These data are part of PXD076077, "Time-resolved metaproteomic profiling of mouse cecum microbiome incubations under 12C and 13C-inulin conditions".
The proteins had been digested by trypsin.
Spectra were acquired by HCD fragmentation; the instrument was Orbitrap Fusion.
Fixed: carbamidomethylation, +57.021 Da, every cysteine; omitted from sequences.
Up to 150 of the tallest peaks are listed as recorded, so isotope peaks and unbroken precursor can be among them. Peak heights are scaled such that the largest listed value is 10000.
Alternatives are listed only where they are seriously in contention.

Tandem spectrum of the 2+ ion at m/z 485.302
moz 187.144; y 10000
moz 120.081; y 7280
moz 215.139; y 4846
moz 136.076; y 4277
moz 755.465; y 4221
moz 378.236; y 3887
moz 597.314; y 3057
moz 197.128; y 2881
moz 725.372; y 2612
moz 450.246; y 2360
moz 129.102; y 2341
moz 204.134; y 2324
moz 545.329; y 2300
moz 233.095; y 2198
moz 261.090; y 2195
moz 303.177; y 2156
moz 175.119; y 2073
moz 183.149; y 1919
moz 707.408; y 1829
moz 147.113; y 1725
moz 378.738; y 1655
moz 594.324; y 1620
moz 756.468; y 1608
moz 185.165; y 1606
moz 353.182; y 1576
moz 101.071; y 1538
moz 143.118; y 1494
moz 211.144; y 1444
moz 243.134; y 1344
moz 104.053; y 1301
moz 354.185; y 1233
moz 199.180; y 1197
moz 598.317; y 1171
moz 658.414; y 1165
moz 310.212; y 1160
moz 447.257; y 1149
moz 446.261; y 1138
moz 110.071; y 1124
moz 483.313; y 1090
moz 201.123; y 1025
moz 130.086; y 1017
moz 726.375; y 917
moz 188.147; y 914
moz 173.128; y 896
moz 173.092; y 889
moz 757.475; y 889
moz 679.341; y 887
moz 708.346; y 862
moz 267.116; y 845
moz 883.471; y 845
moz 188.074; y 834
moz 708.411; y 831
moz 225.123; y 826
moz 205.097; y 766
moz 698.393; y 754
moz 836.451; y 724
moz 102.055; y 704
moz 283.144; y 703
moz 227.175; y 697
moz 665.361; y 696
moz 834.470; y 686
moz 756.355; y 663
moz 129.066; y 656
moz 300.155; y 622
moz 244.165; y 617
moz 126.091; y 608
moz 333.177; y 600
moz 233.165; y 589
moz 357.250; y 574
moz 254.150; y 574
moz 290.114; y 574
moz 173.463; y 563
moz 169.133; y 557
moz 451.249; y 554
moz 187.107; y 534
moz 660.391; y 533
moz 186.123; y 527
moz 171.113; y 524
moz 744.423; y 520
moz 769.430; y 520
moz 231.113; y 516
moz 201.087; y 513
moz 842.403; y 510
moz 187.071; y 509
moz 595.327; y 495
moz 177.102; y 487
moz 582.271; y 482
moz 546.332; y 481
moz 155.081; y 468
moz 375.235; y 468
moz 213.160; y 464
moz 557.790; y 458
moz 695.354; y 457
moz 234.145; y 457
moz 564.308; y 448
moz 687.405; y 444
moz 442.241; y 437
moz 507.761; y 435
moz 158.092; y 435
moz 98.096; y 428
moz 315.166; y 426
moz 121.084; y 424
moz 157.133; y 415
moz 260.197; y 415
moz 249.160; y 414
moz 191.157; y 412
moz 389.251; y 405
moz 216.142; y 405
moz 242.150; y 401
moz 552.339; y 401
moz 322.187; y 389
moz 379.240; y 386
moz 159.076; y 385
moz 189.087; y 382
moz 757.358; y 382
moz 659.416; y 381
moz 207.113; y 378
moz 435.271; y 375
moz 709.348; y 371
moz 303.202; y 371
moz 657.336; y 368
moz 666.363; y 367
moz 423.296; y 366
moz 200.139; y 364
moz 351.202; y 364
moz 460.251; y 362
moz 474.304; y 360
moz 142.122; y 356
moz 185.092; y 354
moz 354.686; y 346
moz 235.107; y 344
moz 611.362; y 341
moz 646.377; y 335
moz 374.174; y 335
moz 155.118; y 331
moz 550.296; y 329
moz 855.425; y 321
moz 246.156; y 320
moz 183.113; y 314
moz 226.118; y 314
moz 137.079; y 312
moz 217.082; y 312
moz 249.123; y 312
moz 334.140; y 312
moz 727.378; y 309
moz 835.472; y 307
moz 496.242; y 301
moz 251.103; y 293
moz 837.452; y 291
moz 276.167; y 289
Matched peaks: 147.11 [y1]; 204.13 [y2]; 333.18 [y3]; 446.26 [y4]; 545.33 [y5]; 658.41 [y6]; 755.47 [y7]; 378.24 [y7++]; 215.14 [b2]; 129.10 [y1-H2O]; 130.09 [y1-NH3]; 186.12 [y2-H2O]; 187.11 [y2-NH3]; 315.17 [y3-H2O]; 197.13 [b2-H2O]; 187.14 [a2]; 300.16 [LEG internal]; 310.21 [PLV internal]; 423.30 [IPLV internal]; 552.34 [PLVLE internal]; 102.06 [imm E]; 188.15 [a2 13C]; 216.14 [b2 13C]; 378.74 [y7++ 13C]; 379.24 [y7++ 13C2]; 546.33 [y5 13C]; 659.42 [y6 13C]; 756.47 [y7 13C]; 757.48 [y7 13C2]
Match: TIPLVLEGK
Match confidence: almost certain, 99%
Modified residues: none
Theoretical neutral mass: 968.5906 Da
Share of listed intensity explained: 34%
Bonds covered: 7 of 8
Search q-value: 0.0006
Neutral mass: 968.589 Da
Apparently also in the isolation window: MELFGSVGK [z=2] - 261.09 [b2]; 303.20 [y3]; 374.17 [b3]; 447.26 [y5]; 594.32 [y6]; 707.41 [y7]; 836.45 [y8]